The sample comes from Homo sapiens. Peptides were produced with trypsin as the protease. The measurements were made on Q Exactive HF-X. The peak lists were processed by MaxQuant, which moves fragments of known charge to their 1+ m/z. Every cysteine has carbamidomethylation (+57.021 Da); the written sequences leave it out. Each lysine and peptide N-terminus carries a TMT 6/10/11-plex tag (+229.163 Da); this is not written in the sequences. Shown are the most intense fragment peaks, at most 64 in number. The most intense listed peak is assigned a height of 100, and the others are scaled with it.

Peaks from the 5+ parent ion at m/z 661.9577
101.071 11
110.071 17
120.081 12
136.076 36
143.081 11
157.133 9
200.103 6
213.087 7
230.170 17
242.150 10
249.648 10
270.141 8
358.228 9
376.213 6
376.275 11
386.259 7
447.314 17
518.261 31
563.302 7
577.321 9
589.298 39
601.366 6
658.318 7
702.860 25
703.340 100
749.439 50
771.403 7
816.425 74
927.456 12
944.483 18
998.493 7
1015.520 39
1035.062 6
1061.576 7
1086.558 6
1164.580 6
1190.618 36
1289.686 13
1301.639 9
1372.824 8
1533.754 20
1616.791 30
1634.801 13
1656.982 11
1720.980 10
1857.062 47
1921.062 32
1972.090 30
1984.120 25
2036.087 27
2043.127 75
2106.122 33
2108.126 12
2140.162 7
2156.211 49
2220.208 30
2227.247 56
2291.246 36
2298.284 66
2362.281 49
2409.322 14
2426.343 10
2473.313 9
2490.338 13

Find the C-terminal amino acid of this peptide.
K, that is, lysine.

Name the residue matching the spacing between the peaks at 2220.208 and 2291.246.
The match is alanine (A): gap 71.038, residue mass 71.037.

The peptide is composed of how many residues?
24 residues in total.

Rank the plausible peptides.
QCANLQAAIADAEQRGEM(ox)ALKDAK (prob. 99%)

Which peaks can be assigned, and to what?
376.275 is y1, 447.314 is y2, 1720.980 is y11, 1921.062 is y13, 2036.087 is y14, 2220.208 is y16, 2291.246 is y17, 2362.281 is y18, 2490.338 is y19, 358.228 is b1, 518.261 is b2, 589.298 is b3, 703.340 is b4, 816.425 is b5, 944.483 is b6, 1015.520 is b7, 1086.558 is b8, 1372.824 is y9-CH4SO, 1656.982 is y11-CH4SO, 1857.062 is y13-CH4SO, 1972.090 is y14-CH4SO, 2043.127 is y15-CH4SO, 2156.211 is y16-CH4SO, 2227.247 is y17-CH4SO, 2298.284 is y18-CH4SO, 2426.343 is y19-CH4SO, 2473.313 is y19-NH3, 927.456 is b6-NH3, 998.493 is b7-NH3, 101.071 is imm(Q), 230.170 is intact tag